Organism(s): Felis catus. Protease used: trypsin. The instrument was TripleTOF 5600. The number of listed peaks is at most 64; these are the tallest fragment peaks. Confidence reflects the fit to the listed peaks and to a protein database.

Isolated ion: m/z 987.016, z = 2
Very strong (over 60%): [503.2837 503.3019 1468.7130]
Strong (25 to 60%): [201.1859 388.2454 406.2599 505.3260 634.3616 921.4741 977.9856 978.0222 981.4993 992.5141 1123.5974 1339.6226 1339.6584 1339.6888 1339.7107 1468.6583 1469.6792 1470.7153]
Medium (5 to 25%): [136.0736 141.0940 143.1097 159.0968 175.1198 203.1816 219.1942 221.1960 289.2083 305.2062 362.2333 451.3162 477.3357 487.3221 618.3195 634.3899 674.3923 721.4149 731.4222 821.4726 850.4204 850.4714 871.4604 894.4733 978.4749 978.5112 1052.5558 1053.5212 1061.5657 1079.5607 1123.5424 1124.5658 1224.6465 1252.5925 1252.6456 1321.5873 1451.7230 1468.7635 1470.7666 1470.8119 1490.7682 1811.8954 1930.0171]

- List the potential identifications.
  [iTRAQ8plex]-TVESEAASYLDQISR
Confidence in the match: 99%

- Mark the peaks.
  136.0736,imm. Y
175.1198,y1
406.2599,b1
477.3357,a2
487.3221,b2-H2O
503.3019,y4
505.3260,b2
618.3195,y5
634.3616,b3
721.4149,b4
894.4733,y7
921.4741,b6
978.0222,parent-H2O^2+
978.5112,parent-NH3^2+
981.4993,y8
992.5141,b7
1052.5558,y9
1079.5607,b8
1252.5925,y11
1339.6584,y12
1468.7130,y13
1470.7153,b11